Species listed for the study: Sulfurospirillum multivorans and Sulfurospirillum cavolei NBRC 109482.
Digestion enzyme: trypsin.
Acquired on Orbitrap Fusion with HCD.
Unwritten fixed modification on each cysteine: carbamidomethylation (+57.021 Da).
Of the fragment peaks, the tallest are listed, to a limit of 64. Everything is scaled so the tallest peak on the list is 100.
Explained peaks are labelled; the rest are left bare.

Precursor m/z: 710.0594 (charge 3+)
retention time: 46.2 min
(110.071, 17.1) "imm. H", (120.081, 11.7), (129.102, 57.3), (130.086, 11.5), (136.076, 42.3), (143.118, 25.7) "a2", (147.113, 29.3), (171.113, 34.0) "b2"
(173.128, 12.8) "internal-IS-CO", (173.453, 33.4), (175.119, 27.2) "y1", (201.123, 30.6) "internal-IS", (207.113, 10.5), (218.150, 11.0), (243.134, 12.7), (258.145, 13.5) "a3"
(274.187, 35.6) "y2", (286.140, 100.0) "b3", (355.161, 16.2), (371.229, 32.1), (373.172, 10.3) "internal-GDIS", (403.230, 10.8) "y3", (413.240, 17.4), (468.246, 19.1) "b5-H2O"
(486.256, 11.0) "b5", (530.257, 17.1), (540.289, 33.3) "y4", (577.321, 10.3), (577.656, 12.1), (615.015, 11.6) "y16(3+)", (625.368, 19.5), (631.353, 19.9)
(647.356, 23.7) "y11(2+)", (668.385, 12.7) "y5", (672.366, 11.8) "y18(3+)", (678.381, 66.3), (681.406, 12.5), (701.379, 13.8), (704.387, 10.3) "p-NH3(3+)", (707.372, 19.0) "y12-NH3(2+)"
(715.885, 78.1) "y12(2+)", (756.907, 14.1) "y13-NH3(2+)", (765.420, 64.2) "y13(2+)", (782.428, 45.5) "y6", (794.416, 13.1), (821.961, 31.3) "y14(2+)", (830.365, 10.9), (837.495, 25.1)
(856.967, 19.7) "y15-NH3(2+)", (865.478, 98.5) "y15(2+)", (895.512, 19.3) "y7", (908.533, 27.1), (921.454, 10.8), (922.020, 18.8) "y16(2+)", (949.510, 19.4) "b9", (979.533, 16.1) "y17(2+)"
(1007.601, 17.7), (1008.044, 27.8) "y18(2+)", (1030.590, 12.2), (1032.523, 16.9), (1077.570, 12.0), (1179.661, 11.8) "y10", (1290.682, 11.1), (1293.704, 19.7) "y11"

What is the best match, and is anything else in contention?
#1 LGDISIVHNGNLINKHEVR, secure, 99%